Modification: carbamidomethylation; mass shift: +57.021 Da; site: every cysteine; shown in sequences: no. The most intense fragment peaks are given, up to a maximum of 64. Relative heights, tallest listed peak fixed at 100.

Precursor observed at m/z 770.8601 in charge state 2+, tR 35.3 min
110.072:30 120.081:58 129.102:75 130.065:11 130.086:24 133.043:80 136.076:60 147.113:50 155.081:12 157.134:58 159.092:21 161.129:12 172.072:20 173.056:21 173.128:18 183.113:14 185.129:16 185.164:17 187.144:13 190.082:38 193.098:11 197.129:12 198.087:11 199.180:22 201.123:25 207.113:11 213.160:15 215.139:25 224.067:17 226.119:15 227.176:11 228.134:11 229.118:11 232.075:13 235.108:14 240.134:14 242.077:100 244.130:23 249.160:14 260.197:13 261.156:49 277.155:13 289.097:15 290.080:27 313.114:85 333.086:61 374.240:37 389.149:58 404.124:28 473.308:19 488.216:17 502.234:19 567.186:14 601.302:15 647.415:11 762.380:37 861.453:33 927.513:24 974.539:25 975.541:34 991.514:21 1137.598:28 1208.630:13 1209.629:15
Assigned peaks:
- 147.113: y1
- 261.156: y2
- 374.240: y3
- 473.308: y4
- 762.380: y6
- 861.453: y7
- 974.539: y8
- 1137.598: y9
- 1208.630: y10
- 173.056: b2
- 333.086: b3
- 404.124: b4
- 567.186: b5
- 129.102: y1-H2O
- 130.086: y1-NH3
- 244.130: y2-NH3
- 289.097: int. GCA
- 389.149: int. VCE
- 488.216: int. VCEV
- 502.234: int. LVCE
- 133.043: imm(C(cam))
- 136.076: imm(Y)
- 1209.629: y10 M+1
Likeliest peptide: DGCAYLVCEVINK
Est. probability: 99%
Modified residues: only the fixed ones; Molecular formula: C65H105N17O22S2; Error: -0.3 ppm; Intensity explained: 46%; Bonds covered: 10 of 12; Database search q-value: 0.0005; Taxon: Acetivibrio thermocellus

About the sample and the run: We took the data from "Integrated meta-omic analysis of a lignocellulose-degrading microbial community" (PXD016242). Experimental condition: organism: SEM1b microbial consortium (Ruminiclostridium thermocellum, Coprothermobacter proteolyticus, Methanothermobacter thermautotrophicus and others); material: cells from culture; medium: spruce cellulose medium; time: 13 h. Cleavage enzyme: trypsin. Setup: Q Exactive, HCD.